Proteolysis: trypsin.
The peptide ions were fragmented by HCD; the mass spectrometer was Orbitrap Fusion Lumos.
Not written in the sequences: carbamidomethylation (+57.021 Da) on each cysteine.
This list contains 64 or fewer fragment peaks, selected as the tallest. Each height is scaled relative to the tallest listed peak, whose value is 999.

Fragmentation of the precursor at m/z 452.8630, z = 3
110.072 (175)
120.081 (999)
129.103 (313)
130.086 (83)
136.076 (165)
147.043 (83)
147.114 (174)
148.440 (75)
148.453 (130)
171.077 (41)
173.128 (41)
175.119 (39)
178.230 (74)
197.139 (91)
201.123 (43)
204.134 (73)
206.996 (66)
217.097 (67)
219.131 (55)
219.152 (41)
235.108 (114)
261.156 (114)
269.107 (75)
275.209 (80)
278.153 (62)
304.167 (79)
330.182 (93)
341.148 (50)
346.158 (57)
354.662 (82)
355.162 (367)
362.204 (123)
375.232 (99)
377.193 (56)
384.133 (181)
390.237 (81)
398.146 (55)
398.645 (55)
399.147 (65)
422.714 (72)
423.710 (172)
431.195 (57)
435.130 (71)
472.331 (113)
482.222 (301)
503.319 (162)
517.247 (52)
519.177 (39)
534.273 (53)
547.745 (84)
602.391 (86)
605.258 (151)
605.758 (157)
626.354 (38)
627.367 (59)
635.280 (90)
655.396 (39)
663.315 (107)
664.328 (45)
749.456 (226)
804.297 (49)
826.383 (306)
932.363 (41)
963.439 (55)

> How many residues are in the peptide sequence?
10 amino acid residues.

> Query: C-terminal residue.
It is lysine (K).

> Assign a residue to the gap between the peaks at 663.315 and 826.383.
The spacing comes out at 163.068. That corresponds to tyrosine (Y), residue mass 163.063.

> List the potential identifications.
FDMHYEQQMK
Posterior probability: 0.99

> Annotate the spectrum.
147.114 [y1] | 278.153 [y2] | 534.273 [y4] | 663.315 [y5] | 826.383 [y6] | 963.439 [y7] | 482.222 [y7++] | 547.745 [y8++] | 605.258 [y9++] | 129.103 [y1-H2O] | 130.086 [y1-NH3] | 517.247 [y4-NH3] | 235.108 [a2] | 384.133 [DMH internal] | 110.072 [Imm-H] | 120.081 [Imm-F] | 136.076 [Imm-Y] | 605.758 [y9++ isotope]